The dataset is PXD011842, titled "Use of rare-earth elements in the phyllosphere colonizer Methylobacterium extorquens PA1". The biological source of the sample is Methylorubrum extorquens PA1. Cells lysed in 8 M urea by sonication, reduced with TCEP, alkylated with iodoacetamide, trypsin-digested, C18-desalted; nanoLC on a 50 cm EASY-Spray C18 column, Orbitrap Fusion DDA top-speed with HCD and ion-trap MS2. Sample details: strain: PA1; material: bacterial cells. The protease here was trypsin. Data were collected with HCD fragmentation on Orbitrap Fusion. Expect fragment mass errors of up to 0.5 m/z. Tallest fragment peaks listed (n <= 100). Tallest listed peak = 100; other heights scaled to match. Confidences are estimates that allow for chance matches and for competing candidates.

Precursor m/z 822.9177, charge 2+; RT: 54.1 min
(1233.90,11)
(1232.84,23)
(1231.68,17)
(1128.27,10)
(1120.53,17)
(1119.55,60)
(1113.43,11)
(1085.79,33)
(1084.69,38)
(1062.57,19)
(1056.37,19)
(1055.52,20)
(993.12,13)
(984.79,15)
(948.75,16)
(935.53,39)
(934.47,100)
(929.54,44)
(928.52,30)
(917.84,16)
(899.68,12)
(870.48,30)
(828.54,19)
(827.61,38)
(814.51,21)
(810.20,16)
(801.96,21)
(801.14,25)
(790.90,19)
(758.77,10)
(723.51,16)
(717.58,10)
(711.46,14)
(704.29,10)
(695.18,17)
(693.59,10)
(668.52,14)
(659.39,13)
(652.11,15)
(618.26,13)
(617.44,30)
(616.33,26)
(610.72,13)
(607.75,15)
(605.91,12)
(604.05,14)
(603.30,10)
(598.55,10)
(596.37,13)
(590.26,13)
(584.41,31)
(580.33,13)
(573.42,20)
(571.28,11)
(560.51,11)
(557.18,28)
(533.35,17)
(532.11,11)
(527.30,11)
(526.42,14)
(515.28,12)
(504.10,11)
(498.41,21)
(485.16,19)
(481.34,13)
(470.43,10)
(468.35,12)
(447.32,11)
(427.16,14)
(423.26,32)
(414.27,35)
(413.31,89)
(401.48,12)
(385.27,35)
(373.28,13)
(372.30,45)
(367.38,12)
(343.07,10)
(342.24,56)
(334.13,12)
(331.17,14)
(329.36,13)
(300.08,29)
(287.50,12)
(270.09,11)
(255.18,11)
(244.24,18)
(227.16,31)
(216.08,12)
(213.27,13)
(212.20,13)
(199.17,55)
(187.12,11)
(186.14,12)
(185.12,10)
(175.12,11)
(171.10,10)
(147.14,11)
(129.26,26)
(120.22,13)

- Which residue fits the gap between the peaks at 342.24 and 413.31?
  The gap amounts to 71.07; the matching residue is alanine (A) at residue mass 71.04.

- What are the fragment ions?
  175.12 -> y1 +R | 934.47 -> y8 | 1062.57 -> y9 +Q | 1119.55 -> y10 +G | 560.51 -> y10++ | 227.16 -> b2 +IL | 342.24 -> b3 +D | 413.31 -> b4 +A | 526.42 -> b5 +I | 711.46 -> b7 +GQ | 1084.69 -> b10 +PEM[Oxidation] | 199.17 -> a2 | 385.27 -> a4 | 498.41 -> a5 | 414.27 -> b4 iso1 | 935.53 -> y8 iso1 | 1085.79 -> b10 iso1 | 1120.53 -> y10 iso1

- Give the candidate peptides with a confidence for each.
  ILDAIGQPEM[Oxidation]VDTAR
How sure: 99%